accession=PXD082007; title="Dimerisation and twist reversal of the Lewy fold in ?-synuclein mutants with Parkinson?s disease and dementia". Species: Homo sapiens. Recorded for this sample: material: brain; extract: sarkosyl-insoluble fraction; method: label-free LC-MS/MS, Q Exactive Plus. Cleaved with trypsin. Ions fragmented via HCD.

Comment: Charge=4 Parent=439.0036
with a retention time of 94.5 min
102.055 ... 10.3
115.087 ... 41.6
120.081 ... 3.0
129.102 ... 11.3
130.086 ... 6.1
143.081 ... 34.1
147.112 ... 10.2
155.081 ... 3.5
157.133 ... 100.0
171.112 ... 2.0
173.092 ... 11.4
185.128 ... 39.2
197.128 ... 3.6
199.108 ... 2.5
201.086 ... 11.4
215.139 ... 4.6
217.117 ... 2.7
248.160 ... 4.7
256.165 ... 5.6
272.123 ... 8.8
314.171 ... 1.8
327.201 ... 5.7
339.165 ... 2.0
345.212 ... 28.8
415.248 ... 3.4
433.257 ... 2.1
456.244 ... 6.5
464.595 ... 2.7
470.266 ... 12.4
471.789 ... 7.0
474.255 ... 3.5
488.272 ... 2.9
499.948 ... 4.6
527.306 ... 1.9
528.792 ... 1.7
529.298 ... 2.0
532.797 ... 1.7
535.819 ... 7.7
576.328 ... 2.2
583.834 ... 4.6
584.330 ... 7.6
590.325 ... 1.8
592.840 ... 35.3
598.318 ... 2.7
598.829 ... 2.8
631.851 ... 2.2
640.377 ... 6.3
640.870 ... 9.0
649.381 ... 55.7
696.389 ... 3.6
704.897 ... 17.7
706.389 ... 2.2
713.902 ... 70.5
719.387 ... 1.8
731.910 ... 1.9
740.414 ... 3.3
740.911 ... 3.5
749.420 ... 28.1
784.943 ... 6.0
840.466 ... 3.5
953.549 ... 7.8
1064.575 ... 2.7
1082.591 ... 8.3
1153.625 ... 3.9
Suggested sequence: ALAAELNQLRAKEPTK
How sure: 0.99
Theoretical neutral mass: 1751.9894 Da | Precursor mass error: -2.3 ppm | Matched intensity: 89% | Cleavages seen: 13 of 15 | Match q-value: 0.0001 | Protein's organism: Homo sapiens | Order not shown by the fragments: A1-L2, R10-A11
Fragment matches: {"E immonium": 102.06, "int AA-CO": 115.09, "y1-H2O+": 129.10, "y1-NH3+": 130.09, "int AA": 143.08, "y1+": 147.11, "a2+": 157.13, "int PT-CO": 171.11, "int AE-CO": 173.09, "b2+": 185.13, "int PT": 199.11, "int AE": 201.09, "y2+": 248.16, "b3+": 256.17, "int AAE": 272.12, "int AEL": 314.17, "b4+": 327.20, "y3+": 345.21, "y7++": 415.25, "y11+++": 433.26, "b5+": 456.24, "b13+++": 470.27, "y8++": 471.79, "y4+": 474.26, "y13+++": 499.95, "y9-NH3++": 527.31, "y9++": 535.82, "b11++": 576.33, "y10-H2O++": 583.83, "y10++": 592.84, "b12++": 640.38, "y11-NH3++": 640.87, "y11++": 649.38, "b13-NH3++": 696.39, "b13++": 704.90, "y12++": 713.90, "y13-H2O++": 740.41, "y13-NH3++": 740.91, "y13++": 749.42, "y14++": 784.94}